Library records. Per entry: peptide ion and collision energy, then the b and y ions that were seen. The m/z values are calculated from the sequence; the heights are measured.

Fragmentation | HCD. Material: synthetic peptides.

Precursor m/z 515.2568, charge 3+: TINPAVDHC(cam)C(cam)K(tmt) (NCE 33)
1) m=1047.491;h=8 y6
2) m=948.423;h=22 y5
3) m=833.396;h=21 y4
4) m=696.337;h=34 y3
5) m=665.316;h=52 y9++
6) m=608.294;h=100 y8++
7) m=559.768;h=27 y7++
8) m=536.306;h=20 y2
9) m=524.249;h=10 y6++
10) m=474.715;h=27 y5++
11) m=417.202;h=25 y4++
12) m=376.276;h=27 y1
13) m=215.139;h=39 b2

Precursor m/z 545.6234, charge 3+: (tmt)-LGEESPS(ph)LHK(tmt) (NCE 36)
1) m=842.446;h=2 b6
2) m=745.393;h=58 b5
3) m=658.361;h=63 b4
4) m=626.419;h=8 y3
5) m=529.318;h=41 b3
6) m=513.335;h=71 y2
7) m=400.276;h=12 b2
8) m=376.276;h=100 y1
9) m=343.254;h=15 b1
10) m=313.713;h=5 y3++
11) m=257.171;h=76 y2++

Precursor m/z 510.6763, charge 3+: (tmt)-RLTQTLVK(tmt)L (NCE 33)
1) m=1041.662;h=10 b7
2) m=942.593;h=11 b6
3) m=829.509;h=8 b5
4) m=802.560;h=18 y5
5) m=728.462;h=4 b4
6) m=701.512;h=25 y4
7) m=699.964;h=4 b8++
8) m=588.428;h=84 y3
9) m=521.335;h=41 b7++
10) m=489.360;h=100 y2
11) m=471.800;h=74 b6++
12) m=415.258;h=47 b5++
13) m=364.734;h=17 b4++
14) m=300.705;h=8 b3++
15) m=250.181;h=3 b2++
16) m=193.639;h=7 b1++
17) m=132.102;h=6 y1

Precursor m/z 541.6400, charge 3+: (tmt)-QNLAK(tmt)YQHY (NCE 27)
1) m=967.520;h=1 y5
2) m=721.419;h=7 b8++
3) m=656.393;h=2 b4
4) m=652.890;h=100 b7++
5) m=633.346;h=1 y8++
6) m=610.262;h=2 y4
7) m=588.861;h=22 b6++
8) m=585.356;h=4 b3
9) m=519.782;h=1 y6++
10) m=507.329;h=27 b5++
11) m=484.264;h=1 y5++
12) m=472.272;h=8 b2
13) m=358.229;h=1 b1
14) m=319.140;h=18 y2
15) m=182.081;h=1 y1

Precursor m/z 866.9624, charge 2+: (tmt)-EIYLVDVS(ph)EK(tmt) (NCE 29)
1) m=1061.608;h=14 b7
2) m=985.480;h=10 y6
3) m=962.540;h=100 b6
4) m=847.513;h=53 b5
5) m=748.444;h=90 b4
6) m=635.360;h=57 b3
7) m=505.318;h=46 y2
8) m=472.297;h=53 b2
9) m=376.276;h=55 y1
10) m=359.213;h=50 b1

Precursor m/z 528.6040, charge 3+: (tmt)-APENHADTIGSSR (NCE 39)
1) m=943.459;h=2 y9
2) m=806.400;h=39 y8
3) m=778.405;h=1 b5
4) m=735.363;h=49 y7
5) m=641.346;h=100 b4
6) m=620.336;h=43 y6
7) m=533.262;h=5 b8++
8) m=529.255;h=4 y10++
9) m=527.303;h=32 b3
10) m=519.289;h=17 y5
11) m=482.738;h=21 b7++
12) m=472.233;h=8 y9++
13) m=425.224;h=9 b6++
14) m=406.204;h=26 y4
15) m=398.260;h=3 b2
16) m=389.706;h=38 b5++
17) m=349.183;h=4 y3
18) m=301.207;h=37 b1
19) m=262.151;h=2 y2
20) m=175.119;h=11 y1

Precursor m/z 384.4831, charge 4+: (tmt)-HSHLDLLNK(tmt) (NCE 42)
1) m=819.431;h=4 b5
2) m=591.320;h=26 b3
3) m=490.319;h=35 y2
4) m=454.261;h=39 b2
5) m=410.219;h=100 b5++
6) m=376.276;h=55 y1
7) m=367.229;h=55 b1
8) m=352.706;h=10 b4++
9) m=296.164;h=52 b3++
10) m=184.118;h=4 b1++

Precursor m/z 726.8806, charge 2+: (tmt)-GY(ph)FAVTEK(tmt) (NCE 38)
1) m=1166.570;h=3 y7
2) m=1077.486;h=13 b7
3) m=948.443;h=4 b6
4) m=923.540;h=11 y6
5) m=847.395;h=35 b5
6) m=776.472;h=17 y5
7) m=748.327;h=43 b4
8) m=705.434;h=21 y4
9) m=677.290;h=20 b3
10) m=606.366;h=61 y3
11) m=530.221;h=27 b2
12) m=505.318;h=34 y2
13) m=376.276;h=100 y1
14) m=287.192;h=31 b1

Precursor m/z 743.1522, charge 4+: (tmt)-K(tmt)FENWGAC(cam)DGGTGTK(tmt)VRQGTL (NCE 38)
1) m=1403.817;h=4 y12
2) m=1291.720;h=3 b7
3) m=1220.683;h=3 b6
4) m=1192.087;h=4 y20++
5) m=1188.726;h=4 y9
6) m=1163.661;h=2 b5
7) m=1118.552;h=3 y19++
8) m=1054.031;h=6 y18++
9) m=997.010;h=7 y17++
10) m=977.582;h=14 b4
11) m=903.970;h=29 y16++
12) m=891.438;h=3 b12++
13) m=875.459;h=9 y15++
14) m=863.539;h=6 b3
15) m=840.914;h=13 b11++
16) m=839.941;h=13 y14++
17) m=812.403;h=5 b10++
18) m=799.426;h=6 b16+++
19) m=783.892;h=45 b9++
20) m=766.403;h=8 b15+++
21) m=759.925;h=14 y13++
22) m=726.379;h=10 b8++
23) m=702.412;h=100 y12++
24) m=673.901;h=6 y11++
25) m=673.399;h=7 y6
26) m=646.364;h=39 b7++
27) m=645.391;h=5 y10++
28) m=610.845;h=50 b6++
29) m=594.867;h=8 y9++
30) m=587.428;h=12 b1
31) m=582.334;h=30 b5++
32) m=574.331;h=12 y5
33) m=566.356;h=2 y8++
34) m=515.832;h=4 y7++
35) m=489.295;h=60 b4++
36) m=432.273;h=55 b3++
37) m=418.230;h=2 y4
38) m=367.752;h=11 b2++
39) m=294.218;h=17 b1++
40) m=233.150;h=3 y2
41) m=132.102;h=5 y1

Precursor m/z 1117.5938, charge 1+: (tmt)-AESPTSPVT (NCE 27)
1) m=998.536;h=62 b8
2) m=899.467;h=3 b7
3) m=817.394;h=2 y8
4) m=802.414;h=100 b6
5) m=715.382;h=24 b5
6) m=688.351;h=8 y7
7) m=614.335;h=1 b4
8) m=601.319;h=14 y6
9) m=517.282;h=48 b3
10) m=430.250;h=24 b2
11) m=403.219;h=2 y4
12) m=316.187;h=6 y3
13) m=301.207;h=5 b1

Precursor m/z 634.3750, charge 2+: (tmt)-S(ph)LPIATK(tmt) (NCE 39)
1) m=871.581;h=15 y6
2) m=758.497;h=100 y5
3) m=720.389;h=3 b4
4) m=661.445;h=12 y4
5) m=548.361;h=56 y3
6) m=510.253;h=3 b2
7) m=477.323;h=40 y2
8) m=436.294;h=1 y6++
9) m=397.169;h=40 b1
10) m=379.752;h=5 y5++
11) m=376.276;h=40 y1

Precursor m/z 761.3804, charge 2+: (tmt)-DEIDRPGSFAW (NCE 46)
1) m=1177.564;h=16 y10
2) m=1048.521;h=7 y9
3) m=935.437;h=2 y8
4) m=820.410;h=24 y7
5) m=702.351;h=80 b4
6) m=664.309;h=13 y6
7) m=623.817;h=1 b9++
8) m=587.324;h=42 b3
9) m=550.283;h=2 b8++
10) m=506.767;h=3 b7++
11) m=474.240;h=100 b2
12) m=429.730;h=6 b5++
13) m=423.203;h=1 y3
14) m=345.197;h=67 b1
15) m=276.134;h=15 y2
16) m=205.097;h=33 y1

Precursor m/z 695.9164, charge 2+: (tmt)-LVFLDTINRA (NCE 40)
1) m=1145.677;h=3 b8
2) m=1048.579;h=15 y9
3) m=949.510;h=17 y8
4) m=918.550;h=17 b6
5) m=817.502;h=58 b5
6) m=802.442;h=7 y7
7) m=702.475;h=17 b4
8) m=689.358;h=10 y6
9) m=651.393;h=4 b9++
10) m=589.391;h=45 b3
11) m=574.331;h=96 y5
12) m=475.259;h=3 y8++
13) m=473.283;h=7 y4
14) m=442.323;h=55 b2
15) m=360.199;h=6 y3
16) m=343.254;h=100 b1
17) m=246.156;h=7 y2